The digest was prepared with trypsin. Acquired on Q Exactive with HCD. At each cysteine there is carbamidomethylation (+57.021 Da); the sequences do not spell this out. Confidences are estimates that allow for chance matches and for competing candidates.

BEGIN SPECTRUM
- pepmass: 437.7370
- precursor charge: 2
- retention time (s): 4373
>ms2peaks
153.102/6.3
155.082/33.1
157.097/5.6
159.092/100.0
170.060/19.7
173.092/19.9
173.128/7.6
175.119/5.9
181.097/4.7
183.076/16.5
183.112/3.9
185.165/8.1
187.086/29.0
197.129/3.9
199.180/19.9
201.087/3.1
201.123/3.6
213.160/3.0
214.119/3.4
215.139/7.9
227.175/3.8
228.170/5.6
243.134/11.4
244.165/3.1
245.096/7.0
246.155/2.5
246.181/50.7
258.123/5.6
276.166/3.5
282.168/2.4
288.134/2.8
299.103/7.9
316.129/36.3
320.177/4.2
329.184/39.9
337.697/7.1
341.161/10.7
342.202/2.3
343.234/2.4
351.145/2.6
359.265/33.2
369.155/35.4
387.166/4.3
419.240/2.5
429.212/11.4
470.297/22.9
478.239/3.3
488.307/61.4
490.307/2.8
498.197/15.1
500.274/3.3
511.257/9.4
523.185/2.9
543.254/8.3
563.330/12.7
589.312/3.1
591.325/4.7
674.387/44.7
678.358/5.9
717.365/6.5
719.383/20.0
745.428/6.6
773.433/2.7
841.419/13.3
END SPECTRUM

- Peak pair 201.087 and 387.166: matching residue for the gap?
  gap=186.079; residue=tryptophan (W); residue mass=186.079

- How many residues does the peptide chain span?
  Length: 7 residues.

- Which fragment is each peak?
  y2 +VK 246.181 | y3 +I 359.265 | y4 +E 488.307 | y5 +W 674.387 | y5++ 337.697 | y6 +A 745.428 | b2 +EA 201.087 | b3 +W 387.166 | y2-H2O 228.170 | y4-H2O 470.297 | y5-NH3++ 329.184 | b2-H2O 183.076 | b3-H2O 369.155 | b4-H2O 498.197 | a2 173.092 | internal-IV-CO 185.165 | internal-IV 213.160 | internal-EI-CO 215.139 | internal-EI 243.134 | internal-AW 258.123 | internal-WE-CO 288.134 | internal-WE 316.129 | internal-EIV 342.202 | internal-WEI 429.212 | immonium W 159.092

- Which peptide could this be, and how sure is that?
  EAWEIVK, high, 99%

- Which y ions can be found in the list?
  y2, y3, y4, y5 and y6.

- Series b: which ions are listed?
  b2 and b3.